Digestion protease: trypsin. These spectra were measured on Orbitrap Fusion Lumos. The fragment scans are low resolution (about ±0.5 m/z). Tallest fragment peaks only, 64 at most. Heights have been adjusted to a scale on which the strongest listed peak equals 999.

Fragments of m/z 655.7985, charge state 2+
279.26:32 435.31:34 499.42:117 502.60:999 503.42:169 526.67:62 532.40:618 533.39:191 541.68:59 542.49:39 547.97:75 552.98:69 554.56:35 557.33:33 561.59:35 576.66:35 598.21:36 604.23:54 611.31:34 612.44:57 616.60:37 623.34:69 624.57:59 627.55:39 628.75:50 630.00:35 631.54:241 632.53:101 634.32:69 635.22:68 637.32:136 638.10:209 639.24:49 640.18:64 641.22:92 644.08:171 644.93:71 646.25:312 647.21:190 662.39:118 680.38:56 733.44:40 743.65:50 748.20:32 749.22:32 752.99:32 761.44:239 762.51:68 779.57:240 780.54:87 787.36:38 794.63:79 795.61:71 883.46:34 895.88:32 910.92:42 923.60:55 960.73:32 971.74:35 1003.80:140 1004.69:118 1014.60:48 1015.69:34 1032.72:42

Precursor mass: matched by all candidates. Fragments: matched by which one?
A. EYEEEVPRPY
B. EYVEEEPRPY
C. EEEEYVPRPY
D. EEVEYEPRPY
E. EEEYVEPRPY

(C)
b and y ions matched in the spectrum: 7 for A, 5 for B, 10 for C, 6 for D and 7 for E.

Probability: 99%
Fragment matches: 279.26 y2, 435.31 y3, 499.42 b4-18, 532.40 y4, 533.39 y4 isotope, 631.54 y5, 632.53 y5 isotope, 662.39 b5-18, 680.38 b5, 761.44 b6-18, 762.51 b6-18 isotope, 779.57 b6, 780.54 b6 isotope, 794.63 y6, 923.60 y7, 1014.60 b8-18, 1032.72 b8